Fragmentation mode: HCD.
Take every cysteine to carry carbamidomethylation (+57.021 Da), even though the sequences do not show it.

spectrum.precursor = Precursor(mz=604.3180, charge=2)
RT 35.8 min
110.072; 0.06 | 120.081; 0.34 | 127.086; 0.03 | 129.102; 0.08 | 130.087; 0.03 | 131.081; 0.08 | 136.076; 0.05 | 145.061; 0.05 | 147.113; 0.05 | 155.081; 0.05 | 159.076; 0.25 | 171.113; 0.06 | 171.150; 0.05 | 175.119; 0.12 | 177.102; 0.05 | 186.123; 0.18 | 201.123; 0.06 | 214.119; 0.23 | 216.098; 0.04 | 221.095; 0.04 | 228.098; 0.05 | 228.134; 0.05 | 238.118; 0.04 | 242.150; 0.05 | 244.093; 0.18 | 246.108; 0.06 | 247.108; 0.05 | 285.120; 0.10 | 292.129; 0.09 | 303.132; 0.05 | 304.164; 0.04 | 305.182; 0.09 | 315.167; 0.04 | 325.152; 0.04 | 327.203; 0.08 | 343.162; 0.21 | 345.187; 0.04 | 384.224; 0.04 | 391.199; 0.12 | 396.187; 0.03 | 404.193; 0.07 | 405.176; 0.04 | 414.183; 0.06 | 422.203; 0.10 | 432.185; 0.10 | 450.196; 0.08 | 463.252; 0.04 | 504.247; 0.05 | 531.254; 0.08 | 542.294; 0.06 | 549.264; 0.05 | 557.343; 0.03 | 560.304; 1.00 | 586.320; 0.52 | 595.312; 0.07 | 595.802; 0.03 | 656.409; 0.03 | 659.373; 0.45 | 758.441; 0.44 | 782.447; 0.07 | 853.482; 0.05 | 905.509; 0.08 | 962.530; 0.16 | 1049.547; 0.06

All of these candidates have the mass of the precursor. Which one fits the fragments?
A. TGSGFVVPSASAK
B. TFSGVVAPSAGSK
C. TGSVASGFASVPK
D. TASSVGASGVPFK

A, i.e. TGSGFVVPSASAK. Match counts for b and y ions: 13 for A, 1 for B, 5 for C and 1 for D.

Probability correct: 99%
Ion assignments: imm(F) 120.081; y1-18 129.102; y1-17 130.087; a2 131.081; internal-GS 145.061; y1 147.113; b2 159.076; y2-17 201.123; b3-18 228.098; b3 246.108; b4-18 285.120; internal-SGF 292.129; b4 303.132; internal-GFV 304.164; y3 305.182; internal-PSAS 343.162; internal-SGFV 391.199; a5 422.203; b5-18 432.185; b5 450.196; y5 463.252; b6-18 531.254; y6-18 542.294; b6 549.264; y6 560.304; parent-18^2 595.312; parent-17^2 595.802; y7 659.373; y8 758.441; y9 905.509; y10 962.530